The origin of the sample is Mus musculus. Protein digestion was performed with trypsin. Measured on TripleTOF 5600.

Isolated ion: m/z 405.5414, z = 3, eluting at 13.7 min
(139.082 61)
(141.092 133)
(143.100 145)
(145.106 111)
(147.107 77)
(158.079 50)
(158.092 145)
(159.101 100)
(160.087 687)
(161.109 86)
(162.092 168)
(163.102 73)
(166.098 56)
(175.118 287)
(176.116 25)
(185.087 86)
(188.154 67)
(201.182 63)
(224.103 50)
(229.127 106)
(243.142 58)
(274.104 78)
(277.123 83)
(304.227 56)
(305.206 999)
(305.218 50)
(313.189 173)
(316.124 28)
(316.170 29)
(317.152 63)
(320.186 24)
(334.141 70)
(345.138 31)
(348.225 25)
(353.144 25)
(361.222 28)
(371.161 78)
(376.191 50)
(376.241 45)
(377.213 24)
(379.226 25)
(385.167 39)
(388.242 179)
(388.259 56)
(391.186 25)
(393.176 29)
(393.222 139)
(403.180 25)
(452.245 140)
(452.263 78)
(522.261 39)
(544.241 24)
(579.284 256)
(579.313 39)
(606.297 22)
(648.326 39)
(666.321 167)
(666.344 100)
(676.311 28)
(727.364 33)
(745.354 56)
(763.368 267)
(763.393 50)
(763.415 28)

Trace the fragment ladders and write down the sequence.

Precursor (3+) at m/z 405.5414: neutral mass 1213.602 Da.

y series, reading in from the C-terminus, initial value water plus a proton (19.018):
y1 175.118: +156.100 = R
y3 393.222: +218.104 = a gap, perhaps A + F
y4 522.261: +129.039 = E
y5 579.284: +57.023 = G
y6 666.321: +87.037 = S
y7 763.368: +97.047 = P
Last y ion to whole peptide (MH+): 451.24 = M(+15.99) with the terminal +304.21

These steps get as far as [+304.2054]-M[+15.9949]PSGE<218.104>R, leaving the gaps open.

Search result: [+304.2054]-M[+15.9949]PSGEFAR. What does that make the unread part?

218.104 Da is FA, whose residues add up to 218.106.
The whole peptide comes to 1213.607 Da, against 1213.602 measured.

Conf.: 0.99
Fragment matches: 175.118 (y1), 393.222 (y3), 522.261 (y4), 579.284 (y5), 666.321 (y6), 763.368 (y7), 452.245 (b1), 158.092 (y1-NH3), 229.127 (y2-NH3), 376.191 (y3-NH3), 745.354 (y7-H2O)